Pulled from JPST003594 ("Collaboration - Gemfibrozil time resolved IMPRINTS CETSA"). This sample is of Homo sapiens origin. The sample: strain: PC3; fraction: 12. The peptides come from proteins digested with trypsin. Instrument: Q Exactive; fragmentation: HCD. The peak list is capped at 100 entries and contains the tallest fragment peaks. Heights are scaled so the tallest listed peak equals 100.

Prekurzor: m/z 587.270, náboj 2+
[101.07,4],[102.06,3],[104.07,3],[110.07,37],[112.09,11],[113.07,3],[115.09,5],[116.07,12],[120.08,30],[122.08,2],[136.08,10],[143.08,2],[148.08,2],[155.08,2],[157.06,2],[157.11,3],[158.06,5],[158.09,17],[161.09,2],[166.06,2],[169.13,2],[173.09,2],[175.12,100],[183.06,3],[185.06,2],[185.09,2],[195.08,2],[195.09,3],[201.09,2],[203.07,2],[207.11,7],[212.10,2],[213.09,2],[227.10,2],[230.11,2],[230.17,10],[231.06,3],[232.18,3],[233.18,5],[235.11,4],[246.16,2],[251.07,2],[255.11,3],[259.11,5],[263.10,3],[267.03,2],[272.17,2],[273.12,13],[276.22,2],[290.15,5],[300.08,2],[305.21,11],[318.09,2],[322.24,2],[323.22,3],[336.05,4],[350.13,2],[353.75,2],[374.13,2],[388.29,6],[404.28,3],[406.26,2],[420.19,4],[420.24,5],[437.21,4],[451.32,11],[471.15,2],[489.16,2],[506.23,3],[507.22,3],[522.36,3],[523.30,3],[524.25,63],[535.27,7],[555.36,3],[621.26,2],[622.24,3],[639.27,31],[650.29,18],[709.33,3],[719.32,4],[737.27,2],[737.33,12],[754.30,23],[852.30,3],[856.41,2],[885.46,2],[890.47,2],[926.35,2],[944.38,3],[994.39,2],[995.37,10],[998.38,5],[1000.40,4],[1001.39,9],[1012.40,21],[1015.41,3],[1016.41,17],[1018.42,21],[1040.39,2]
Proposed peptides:
#1 [TMTpro]-DDDSFDR (firm)
PTMs: a TMTpro tag on the N-terminus
Intensity explained: 57%
Backbone bonds with an ion: 6 of 6
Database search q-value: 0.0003
Taxon: Homo sapiens
Measured neutral mass: 1172.525 Da
Order taken from the database: none
Assignments: 112.09 imm R-NH3 | 120.08 imm F | 157.11 y1-H2O | 158.09 y1-NH3 | 175.12 y1 | 185.06 int(DS-H2O) | 203.07 int(DS) | 207.11 int(SF-CO) | 231.06 int(DD) | 235.11 int(SF) | 263.10 int(FD) | 273.12 y2-NH3 | 290.15 y2 | 300.08 int(DDS-H2O) | 305.21 cleaved tag | 318.09 int(DDS) | 350.13 int(DSF) | 420.19 y3-NH3 | 420.24 b1 | 437.21 y3 | 506.23 y4-H2O | 507.22 y4-NH3 | 524.25 y4 | 535.27 b2 | 621.26 y5-H2O | 622.24 y5-NH3 | 639.27 y5 | 650.29 b3 | 709.33 a4 | 719.32 b4-H2O | 737.27 y6-NH3 | 737.33 b4 | 754.30 y6